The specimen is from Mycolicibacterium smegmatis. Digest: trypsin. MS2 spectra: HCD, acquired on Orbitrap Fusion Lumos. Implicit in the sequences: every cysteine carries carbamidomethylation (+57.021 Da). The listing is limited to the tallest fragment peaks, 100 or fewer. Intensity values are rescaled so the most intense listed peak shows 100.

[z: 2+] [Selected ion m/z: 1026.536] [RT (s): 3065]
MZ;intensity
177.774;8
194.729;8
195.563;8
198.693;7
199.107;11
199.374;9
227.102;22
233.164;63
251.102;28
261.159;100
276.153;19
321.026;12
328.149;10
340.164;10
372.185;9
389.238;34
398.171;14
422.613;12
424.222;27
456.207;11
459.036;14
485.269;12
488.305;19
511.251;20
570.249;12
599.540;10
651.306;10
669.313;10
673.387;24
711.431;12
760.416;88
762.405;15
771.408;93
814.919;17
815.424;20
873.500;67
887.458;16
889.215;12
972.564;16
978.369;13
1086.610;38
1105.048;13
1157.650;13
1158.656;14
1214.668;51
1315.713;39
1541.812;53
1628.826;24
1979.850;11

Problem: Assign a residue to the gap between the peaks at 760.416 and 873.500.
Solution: A gap of 113.084 fits leucine or isoleucine (L/I), residue mass 113.084.

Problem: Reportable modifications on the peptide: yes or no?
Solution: No, none.

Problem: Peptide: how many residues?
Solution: The peptide has 19 residues.

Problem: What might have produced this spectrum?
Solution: IFYSPETGANVISGQVLEK
Assignment confidence: 0.99

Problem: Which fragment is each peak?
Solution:
y2 276.153
y3 389.238
y4 488.305
y6 673.387
y7 760.416
y8 873.500
y9 972.564
y10 1086.610
y11 1157.650
y12 1214.668
y13 1315.713
y15 1541.812
y15 2+ 771.408
y16 2+ 814.919
b2 261.159
b3 424.222
b4 511.251
y15-H2O 2+ 762.405
y17-H2O 2+ 887.458
a2 233.164
int(PE-CO) 199.107
int(PE) 227.102
int(YS) 251.102
int(PET) 328.149
int(SGQV) 372.185
int(FYS) 398.171
int(PETGA) 456.207
int(PETGAN) 570.249
y16 2+ isotope 815.424
y11 isotope 1158.656

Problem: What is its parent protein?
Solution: LGFP repeat protein (MSMEG_2739, A0QVY4), residues 264 to 282.

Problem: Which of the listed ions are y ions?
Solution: y2, y3, y4, y6, y7, y8, y9, y10, y11, y12, y13, y15 and y16.

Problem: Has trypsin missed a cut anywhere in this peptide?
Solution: Zero missed sites.